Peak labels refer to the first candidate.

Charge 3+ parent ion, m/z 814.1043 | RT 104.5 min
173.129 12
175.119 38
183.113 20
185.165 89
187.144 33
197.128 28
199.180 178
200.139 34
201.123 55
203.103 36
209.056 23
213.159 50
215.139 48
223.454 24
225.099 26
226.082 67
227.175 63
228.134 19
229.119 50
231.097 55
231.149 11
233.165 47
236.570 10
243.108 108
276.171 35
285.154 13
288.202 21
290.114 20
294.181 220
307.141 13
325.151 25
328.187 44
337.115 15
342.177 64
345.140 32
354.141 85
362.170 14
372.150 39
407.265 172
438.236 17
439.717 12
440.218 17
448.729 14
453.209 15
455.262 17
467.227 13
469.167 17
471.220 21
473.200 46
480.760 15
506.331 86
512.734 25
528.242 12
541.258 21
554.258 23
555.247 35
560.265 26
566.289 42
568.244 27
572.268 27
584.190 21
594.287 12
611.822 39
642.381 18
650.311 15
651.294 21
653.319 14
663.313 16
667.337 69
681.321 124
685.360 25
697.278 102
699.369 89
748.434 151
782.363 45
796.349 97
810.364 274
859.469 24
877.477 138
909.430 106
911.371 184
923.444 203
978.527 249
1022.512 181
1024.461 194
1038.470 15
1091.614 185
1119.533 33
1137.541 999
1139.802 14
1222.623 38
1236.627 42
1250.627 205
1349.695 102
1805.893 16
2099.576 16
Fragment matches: y2 +FK = 294.181, y3 +L = 407.265, y4 +V = 506.331, y6 +NQ = 748.434, y7 +E = 877.477, y8 +T = 978.527, y9 +I = 1091.614, b2 +IL = 227.175, b6 = 681.321, b7 +E = 810.364, b8 +L = 923.444, b9 +V = 1022.512, b10 +D = 1137.541, b11 +I = 1250.627, b12 +V = 1349.695, y2-H2O = 276.171, y7-H2O = 859.469, y8-H2O++ = 480.760, b6-H2O = 663.313, b10-H2O = 1119.533, b10-H2O++ = 560.265, a2 = 199.180, a7 = 782.363, a11 = 1222.623, int LV-CO = 185.165, int IT-CO = 187.144, int IT-H2O = 197.128, int QV-CO = 200.139, int LD-CO = 201.123, int TE-CO = 203.103, int LV = 213.159, int IT = 215.139, int SH = 225.099, int QV = 228.134, int LD = 229.119, int TE = 231.097, int NQ = 243.108, int LVD = 328.187, int NQV = 342.177, int TEN = 345.140, int SHE = 354.141, int ENQ = 372.150, int NQVL = 455.262, int SHEL = 467.227, int DSHE = 469.167, int ENQV = 471.220, int TENQ = 473.200
ID: ILDDSHELVDIVITENQVLFK, probability 99%
Modifications: none
Chemical formula: C110H178N26O36
Calculated monoisotopic mass: 2439.2897 Da
Matched intensity: 73%
Protein: Beta sliding clamp (dnaN, A0A0B6AHH8)
Location: 214-234
Measured neutral mass: 2439.291 Da

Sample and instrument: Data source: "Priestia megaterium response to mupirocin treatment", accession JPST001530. The sample originates from Priestia megaterium NBRC 15308 = ATCC 14581. Sample conditions: strain: NBRC 15308 (ATCC 14581). Proteins were subjected to digestion with trypsin. Mass spectrometer: Q Exactive.